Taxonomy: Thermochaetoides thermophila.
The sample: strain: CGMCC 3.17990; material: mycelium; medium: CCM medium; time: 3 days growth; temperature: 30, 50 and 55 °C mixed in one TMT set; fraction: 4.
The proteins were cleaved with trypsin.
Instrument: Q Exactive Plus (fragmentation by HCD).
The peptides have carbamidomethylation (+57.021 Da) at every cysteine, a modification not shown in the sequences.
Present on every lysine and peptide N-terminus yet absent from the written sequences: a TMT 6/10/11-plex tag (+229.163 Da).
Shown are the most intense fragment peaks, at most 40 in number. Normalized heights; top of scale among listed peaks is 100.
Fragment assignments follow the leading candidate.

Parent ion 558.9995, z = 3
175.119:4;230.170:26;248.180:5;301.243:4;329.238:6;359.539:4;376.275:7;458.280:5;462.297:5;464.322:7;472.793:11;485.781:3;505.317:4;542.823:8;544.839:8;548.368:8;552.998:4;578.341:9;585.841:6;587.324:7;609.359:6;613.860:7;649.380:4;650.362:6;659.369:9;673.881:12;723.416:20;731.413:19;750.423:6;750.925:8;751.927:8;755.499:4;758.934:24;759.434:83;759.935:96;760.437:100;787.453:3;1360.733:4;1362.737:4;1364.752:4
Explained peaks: y1+ at 376.275, y2+ at 505.317, y4+ at 731.413, y5++ at 544.839, y6++ at 609.359, y7++ at 673.881, b1+ at 329.238, b2+ at 458.280, b3+ at 587.324, b4++ at 472.793, b6++ at 585.841, b7++ at 650.362, a1+ at 301.243, p-H2O+++ at 552.998, tag ion at 230.170
Leading candidate: VEEKPEEK - almost certain
Elemental formula: C66[13C]12H130N13[15N]3O23
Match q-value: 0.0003
Protein match: AMP-activated protein kinase glycogen-binding domain-containing protein (CTHT_0046280, G0S9L1)
Position in protein: 182-189
Precursor neutral mass: 1673.977 Da